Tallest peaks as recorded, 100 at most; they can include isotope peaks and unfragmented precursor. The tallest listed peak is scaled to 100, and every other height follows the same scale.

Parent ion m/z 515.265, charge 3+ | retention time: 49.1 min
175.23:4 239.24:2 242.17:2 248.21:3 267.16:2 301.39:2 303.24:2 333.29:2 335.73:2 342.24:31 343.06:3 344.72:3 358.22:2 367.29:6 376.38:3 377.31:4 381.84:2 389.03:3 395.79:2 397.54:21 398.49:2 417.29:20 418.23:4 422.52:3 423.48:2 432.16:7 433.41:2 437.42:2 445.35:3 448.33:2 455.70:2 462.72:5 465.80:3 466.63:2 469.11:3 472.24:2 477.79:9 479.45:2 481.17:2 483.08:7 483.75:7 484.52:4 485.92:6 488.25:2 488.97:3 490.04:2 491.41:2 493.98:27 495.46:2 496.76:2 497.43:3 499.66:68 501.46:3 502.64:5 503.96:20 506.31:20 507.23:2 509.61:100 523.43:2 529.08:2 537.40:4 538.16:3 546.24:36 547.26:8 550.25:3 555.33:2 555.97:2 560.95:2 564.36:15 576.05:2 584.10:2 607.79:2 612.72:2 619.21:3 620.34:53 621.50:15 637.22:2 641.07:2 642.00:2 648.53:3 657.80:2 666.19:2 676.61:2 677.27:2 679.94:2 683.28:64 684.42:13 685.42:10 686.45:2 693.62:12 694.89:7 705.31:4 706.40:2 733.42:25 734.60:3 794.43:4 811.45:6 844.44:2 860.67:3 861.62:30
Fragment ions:
| m/z | ion |
|---|---|
| 175.23 | y1 |
| 342.24 | y5(2+) |
| 377.31 | b1 |
| 417.29 | y3 |
| 418.23 | y3+i |
| 462.72 | y7(2+) |
| 499.66 | b6(2+) |
| 506.31 | b2 |
| 507.23 | b2+i |
| 509.61 | parent-18(3+) |
| 546.24 | y4 |
| 547.26 | y4+i |
| 564.36 | b7(2+) |
| 620.34 | b3 |
| 683.28 | y5 |
| 684.42 | y5+i |
| 733.42 | b4 |
| 734.60 | b4+i |
| 811.45 | y6 |
| 861.62 | b5 |
Candidate: (tmt)-FENLQHENQR, 0.99
Calculated monoisotopic mass: 1542.7742 Da; Bonds covered: 8 of 9; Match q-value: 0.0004; Protein's organism: Paratrimastix pyriformis; Residues the ladder does not order: N8-Q9

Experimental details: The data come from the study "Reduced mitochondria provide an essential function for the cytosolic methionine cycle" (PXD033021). Organism: Paratrimastix pyriformis. Sample conditions: material: cells; tmt channels: differential centrifugation subcellular fractions (LOPIT). Proteolysis was carried out with trypsin. Mass spectrometer: Orbitrap Fusion. Fragmentation method: CID. Low-resolution MS/MS; allow 0.5 m/z on fragment masses.